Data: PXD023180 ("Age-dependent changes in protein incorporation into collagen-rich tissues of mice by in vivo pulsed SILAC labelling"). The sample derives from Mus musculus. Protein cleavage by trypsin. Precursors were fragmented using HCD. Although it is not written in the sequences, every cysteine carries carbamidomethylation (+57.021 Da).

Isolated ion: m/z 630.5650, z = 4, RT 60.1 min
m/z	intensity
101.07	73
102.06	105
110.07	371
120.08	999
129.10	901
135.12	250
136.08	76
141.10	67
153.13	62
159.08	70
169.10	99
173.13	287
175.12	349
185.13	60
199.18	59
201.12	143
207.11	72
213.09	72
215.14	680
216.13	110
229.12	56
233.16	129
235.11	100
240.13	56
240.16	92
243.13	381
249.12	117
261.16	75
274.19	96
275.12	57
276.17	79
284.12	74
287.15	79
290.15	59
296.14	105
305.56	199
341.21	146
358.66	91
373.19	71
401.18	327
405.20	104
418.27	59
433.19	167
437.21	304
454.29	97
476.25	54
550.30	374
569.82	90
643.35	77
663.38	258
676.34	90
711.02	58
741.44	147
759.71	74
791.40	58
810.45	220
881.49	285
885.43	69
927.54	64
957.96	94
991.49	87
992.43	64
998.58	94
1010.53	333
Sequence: IEFSKEQQEDFKEAFLLFDR, probability 0.99
Molecular formula: C116H171N27O36
Theoretical neutral mass: 2518.2380 Da
Matched intensity: 51%
Protein match: Myosin light chain 1/3, skeletal muscle isoform (Myl1, P05977)
Species: Mus musculus
Observed mass: 2518.231 Da
Order taken from the database: I1-E2, F3-K5, E6-D10
Ion assignments:
101.07  imm Q
102.06  imm E
120.08  imm F
175.12  y(1)
207.11  int(FS-CO)
215.14  a(2)
216.13  int(SK)
233.16  int(FL-CO)
235.11  int(FS)
243.13  b(2)
261.16  int(FL)
276.17  int(FK)
290.15  y(2)
437.21  y(3)
476.25  int(FKEA)
550.30  y(4)
569.82  y(9)²⁺
643.35  y(10)²⁺
663.38  y(5)
759.71  y(18)³⁺
810.45  y(6)
881.49  y(7)
957.96  y(15)²⁺
1010.53  y(8)